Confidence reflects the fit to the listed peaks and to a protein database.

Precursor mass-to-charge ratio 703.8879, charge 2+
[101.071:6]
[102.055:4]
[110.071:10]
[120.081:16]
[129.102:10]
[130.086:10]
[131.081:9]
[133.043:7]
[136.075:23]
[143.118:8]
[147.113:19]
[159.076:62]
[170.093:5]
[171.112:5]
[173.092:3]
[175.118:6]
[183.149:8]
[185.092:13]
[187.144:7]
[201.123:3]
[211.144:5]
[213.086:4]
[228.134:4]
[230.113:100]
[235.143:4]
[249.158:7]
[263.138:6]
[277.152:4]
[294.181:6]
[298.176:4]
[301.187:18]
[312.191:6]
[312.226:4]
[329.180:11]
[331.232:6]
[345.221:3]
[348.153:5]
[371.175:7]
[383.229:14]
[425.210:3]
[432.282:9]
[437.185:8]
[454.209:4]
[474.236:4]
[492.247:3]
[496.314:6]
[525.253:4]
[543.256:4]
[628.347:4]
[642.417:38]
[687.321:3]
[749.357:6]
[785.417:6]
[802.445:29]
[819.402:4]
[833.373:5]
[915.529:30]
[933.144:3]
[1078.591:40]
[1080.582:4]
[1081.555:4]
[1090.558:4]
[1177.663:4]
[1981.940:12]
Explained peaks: 147.113 -> y(1) +K; 331.232 -> y(3) +AL; 432.282 -> y(4) +T; 642.417 -> y(6) +PL; 802.445 -> y(7) +C[Carbamidomethyl]; 915.529 -> y(8) +L; 1078.591 -> y(9) +Y; 1177.663 -> y(10) +V; 159.076 -> b(2) +TG; 230.113 -> b(3) +A; 329.180 -> b(4) +V; 492.247 -> b(5) +Y; 129.102 -> y(1)-H2O; 130.086 -> y(1)-NH3; 785.417 -> y(7)-NH3; 474.236 -> b(5)-H2O; 131.081 -> a(2); 301.187 -> a(4); 143.118 -> int AV-CO; 171.112 -> int AV; 173.092 -> int TA; 183.149 -> int PL-CO; 211.144 -> int PL; 228.134 -> int GAV; 235.143 -> int VY-CO; 249.158 -> int YL-CO; 263.138 -> int VY; 277.152 -> int YL; 294.181 -> int PLT-H2O; 312.191 -> int PLT; 371.175 -> int LC[Carbamidomethyl]P; 383.229 -> int PLTA; 437.185 -> int YLC[Carbamidomethyl]; 496.314 -> int PLTAL; 133.043 -> imm(C(cam)); 136.075 -> imm(Y)
Match: TGAVYLC[Carbamidomethyl]PLTALK (almost certain)
Calculated monoisotopic mass: 1405.7639 Da
Precursor mass error: -1.9 ppm
Backbone bonds with an ion: 9 of 12
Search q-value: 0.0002
From protein: Integrin alpha 3 variant B (Itga3, I4DUB5)
Organism: Rattus norvegicus
Order not shown by the fragments: T1-G2, P8-L9, A11-L12

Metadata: Material from Rattus norvegicus was analysed. Experimental condition: material: bone marrow mesenchymal stem cells (lysate); pull-down: anti-IPO7 antibody; extract: immunoprecipitate. Proteins were cut into peptides with trypsin. Spectra were acquired on Q Exactive. Where isotope peaks gave a fragment's charge, it was converted to its singly charged m/z.